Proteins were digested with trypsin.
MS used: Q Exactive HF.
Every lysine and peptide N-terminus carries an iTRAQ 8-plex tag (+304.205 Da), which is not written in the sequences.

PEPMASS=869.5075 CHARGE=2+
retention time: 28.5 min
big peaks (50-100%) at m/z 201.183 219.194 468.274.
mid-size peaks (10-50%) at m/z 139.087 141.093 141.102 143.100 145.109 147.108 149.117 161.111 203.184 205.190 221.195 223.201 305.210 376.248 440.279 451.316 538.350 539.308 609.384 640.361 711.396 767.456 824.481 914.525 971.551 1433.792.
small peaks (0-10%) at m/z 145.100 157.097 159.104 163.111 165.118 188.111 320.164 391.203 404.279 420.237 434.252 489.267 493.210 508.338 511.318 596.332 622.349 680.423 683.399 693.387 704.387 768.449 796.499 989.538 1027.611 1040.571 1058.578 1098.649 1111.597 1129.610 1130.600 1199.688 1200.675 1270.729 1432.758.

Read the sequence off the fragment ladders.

With a charge of 2+, the precursor at m/z 869.5075 amounts to 1737.000 Da as a neutral molecule.

From a start of water plus a proton (19.018), the y ions read from the C-terminal end:
y1 451.316: +432.298 = K(+304.21)
y2 538.350: +87.034 = S
y3 609.384: +71.034 = A
y4 680.423: +71.039 = A
y5 767.456: +87.033 = S
y6 914.525: +147.069 = F
y7 1027.611: +113.086 = L/I
y8 1098.649: +71.038 = A
y9 1199.688: +101.039 = T
y10 1270.729: +71.041 = A
What remains between the final y ion and the whole peptide (MH+)? 467.28 = Y with the terminal +304.21

b-ion series, N-terminus onward, starting at 1.007 (a proton):
b1 468.274: +467.267 = Y with the terminal +304.21
b2 539.308: +71.034 = A
b3 640.361: +101.053 = T
b4 711.396: +71.035 = A
b5 824.481: +113.085 = L/I
b6 971.551: +147.070 = F
b7 1058.578: +87.027 = S
b8 1129.610: +71.032 = A
Spacing between the final b ion and MH+ minus water: 590.39 = a gap, left open

We match the spectrum to YATALFSAASK, calculated mass 1736.992 Da. Note that the steps do not separate L from I.

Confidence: 0.90
Peak identities:
  451.32 y1
  538.35 y2
  609.38 y3
  680.42 y4
  767.46 y5
  914.53 y6
  1027.61 y7
  1098.65 y8
  1199.69 y9
  1270.73 y10
  468.27 b1
  539.31 b2
  640.36 b3
  711.40 b4
  824.48 b5
  971.55 b6
  1058.58 b7
  1129.61 b8
  622.35 b3-H2O
  693.39 b4-H2O
  1040.57 b7-H2O
  1111.60 b8-H2O
  440.28 a1
  511.32 a2
  683.40 a4
  305.21 cleaved tag